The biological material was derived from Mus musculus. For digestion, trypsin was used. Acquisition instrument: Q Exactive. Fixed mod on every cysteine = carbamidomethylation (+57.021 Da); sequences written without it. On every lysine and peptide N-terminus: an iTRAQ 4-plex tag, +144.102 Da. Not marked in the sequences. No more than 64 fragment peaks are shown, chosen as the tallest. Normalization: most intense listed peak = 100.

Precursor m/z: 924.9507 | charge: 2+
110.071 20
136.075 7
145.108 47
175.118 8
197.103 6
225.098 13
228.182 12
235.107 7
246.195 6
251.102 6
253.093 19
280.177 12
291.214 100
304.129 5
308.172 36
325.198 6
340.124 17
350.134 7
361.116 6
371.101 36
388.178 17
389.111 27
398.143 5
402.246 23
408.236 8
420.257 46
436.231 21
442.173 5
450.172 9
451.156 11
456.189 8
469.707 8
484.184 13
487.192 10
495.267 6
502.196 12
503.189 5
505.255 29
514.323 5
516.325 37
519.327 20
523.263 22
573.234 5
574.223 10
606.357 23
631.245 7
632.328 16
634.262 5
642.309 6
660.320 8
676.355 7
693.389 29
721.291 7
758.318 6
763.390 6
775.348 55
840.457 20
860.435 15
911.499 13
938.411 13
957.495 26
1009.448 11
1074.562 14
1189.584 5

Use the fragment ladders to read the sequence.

The precursor ion (m/z 924.9507, charge 2+) has a neutral mass of 1847.887 Da.

y fragments, read from the C-terminus, starting with one water and one proton (19.018):
y1 291.214: +272.196 = K(+144.10)
y2 420.257: +129.043 = E
y3 519.327: +99.070 = V
y4 606.357: +87.030 = S
y5 693.389: +87.032 = S
y6 840.457: +147.068 = F
y7 911.499: +71.042 = A
y8 1074.562: +163.063 = Y
y9 1189.584: +115.022 = D
MH+ exceeds the last y ion by 659.31, corresponding to unidentified residues

From a start of one proton (1.007), the b ions read from the N-terminal end:
b1 308.172: +307.165 = Y with the terminal +144.10
b2 436.231: +128.059 = Q
b3 523.263: +87.032 = S
b4 660.320: +137.057 = H
b5 775.348: +115.028 = D
b6 938.411: +163.063 = Y
b7 1009.448: +71.037 = A

The sequence assigned to this spectrum is YQSHDYAFSSVEK, and its computed mass is 1847.893 Da.

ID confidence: confident, 99%
Assignments: 291.214 -> y1; 420.257 -> y2; 519.327 -> y3; 606.357 -> y4; 693.389 -> y5; 840.457 -> y6; 911.499 -> y7; 1074.562 -> y8; 1189.584 -> y9; 308.172 -> b1; 436.231 -> b2; 523.263 -> b3; 660.320 -> b4; 775.348 -> b5; 938.411 -> b6; 469.707 -> b6^2+; 1009.448 -> b7; 402.246 -> y2-H2O; 505.255 -> b3-H2O; 642.309 -> b4-H2O; 758.318 -> b5-NH3; 280.177 -> a1; 408.236 -> a2; 495.267 -> a3; 632.328 -> a4; 197.103 -> int. SH-CO; 225.098 -> int. SH; 235.107 -> int. YA; 253.093 -> int. HD; 340.124 -> int. SHD; 350.134 -> int. DYA; 487.192 -> int. HDYA; 503.189 -> int. SHDY; 110.071 -> Imm-H; 136.075 -> Imm-Y; 145.108 -> whole tag